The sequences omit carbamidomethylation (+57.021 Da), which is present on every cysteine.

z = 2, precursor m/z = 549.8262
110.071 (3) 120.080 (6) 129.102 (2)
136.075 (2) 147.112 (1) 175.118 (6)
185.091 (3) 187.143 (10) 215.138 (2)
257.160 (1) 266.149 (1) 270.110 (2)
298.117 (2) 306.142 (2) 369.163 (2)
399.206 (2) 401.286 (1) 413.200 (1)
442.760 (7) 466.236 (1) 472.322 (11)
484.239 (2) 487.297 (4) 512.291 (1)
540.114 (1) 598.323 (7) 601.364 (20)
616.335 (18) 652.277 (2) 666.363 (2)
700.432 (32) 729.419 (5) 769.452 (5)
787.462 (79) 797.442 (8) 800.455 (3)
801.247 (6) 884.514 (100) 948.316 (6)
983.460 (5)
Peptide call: TLPSVEALLR - 99%
Modifications: none; Chemical formula: C49H87N13O15; Intensity explained: 74%; Source protein: Sucrose phosphatase-like domain-containing protein (PPAR00522_LOCUS18702, A0A7S0YPN1); Protein positions: 299-308; Precursor neutral mass: 1097.638 Da; Order not fixed by the main ion series: T1-L2
Peak labels: [(175.118, "y(1)+"), (185.091, "int. PS"), (187.143, "a(2)+"), (215.138, "b(2)+"), (401.286, "y(3)+"), (413.200, "int. PSVE"), (442.760, "y(8)++"), (472.322, "y(4)+"), (484.239, "int. PSVEA"), (601.364, "y(5)+"), (700.432, "y(6)+"), (769.452, "y(7)-H2O+"), (787.462, "y(7)+"), (884.514, "y(8)+")]

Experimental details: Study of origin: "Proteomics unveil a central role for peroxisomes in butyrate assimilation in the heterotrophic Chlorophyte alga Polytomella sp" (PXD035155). Material from Polytomella sp. SAG 198.80 was analysed. Recorded for this sample: strain: SAG 198.80; material: cells; medium: HAP medium with acetate (1 gC/L); time: exponential growth phase. Protease used: trypsin. Mass spectrometer used: Q Exactive HF.